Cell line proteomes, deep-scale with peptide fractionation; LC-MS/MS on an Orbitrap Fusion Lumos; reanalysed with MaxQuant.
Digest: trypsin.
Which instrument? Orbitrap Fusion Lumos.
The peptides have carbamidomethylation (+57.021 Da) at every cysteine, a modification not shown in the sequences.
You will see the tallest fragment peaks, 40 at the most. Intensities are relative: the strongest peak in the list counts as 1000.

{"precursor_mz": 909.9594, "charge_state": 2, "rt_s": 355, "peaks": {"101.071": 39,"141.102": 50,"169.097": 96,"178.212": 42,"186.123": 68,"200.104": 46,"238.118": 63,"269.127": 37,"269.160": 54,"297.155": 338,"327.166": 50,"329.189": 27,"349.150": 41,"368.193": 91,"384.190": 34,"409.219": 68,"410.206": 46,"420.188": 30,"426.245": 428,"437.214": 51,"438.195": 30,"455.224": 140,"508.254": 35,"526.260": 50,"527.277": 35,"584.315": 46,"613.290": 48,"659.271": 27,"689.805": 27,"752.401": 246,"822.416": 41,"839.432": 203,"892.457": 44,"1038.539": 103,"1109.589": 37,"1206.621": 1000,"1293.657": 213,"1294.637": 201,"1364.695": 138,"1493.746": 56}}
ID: ASPAQASPAQASPAGTPPGR (confidence 0.99)
Elemental formula: C76H123N25O27 | Theoretical neutral mass: 1817.9020 Da | Explained intensity: 85% | Bond coverage: 11 of 19 | Neutral mass: 1817.904 Da | Residues the ladder does not order: A1-A4, Q10-A11, P13-A14, G15-T16, P18-R20
Ions assigned: 1206.621 (y13); 426.245 (y4); 297.155 (int. PAQ); 752.401 (y8); 1293.657 (y14); 839.432 (y9); 455.224 (b5); 1364.695 (y15); 1038.539 (y11); 169.097 (int. PA); 368.193 (int. PAQA); 409.219 (y4-17); 238.118 (b3-18); 437.214 (b5-18); 526.260 (b6); 327.166 (b4); 141.102 (int. PA-28); 613.290 (b7); 584.315 (y6); 200.104 (int. AQ); 892.457 (y10-18); 822.416 (y9-17); 101.071 (imm Q); 1109.589 (y12); 508.254 (b6-18); 384.190 (int. SPAQ); 438.195 (b5-17); 329.189 (y3)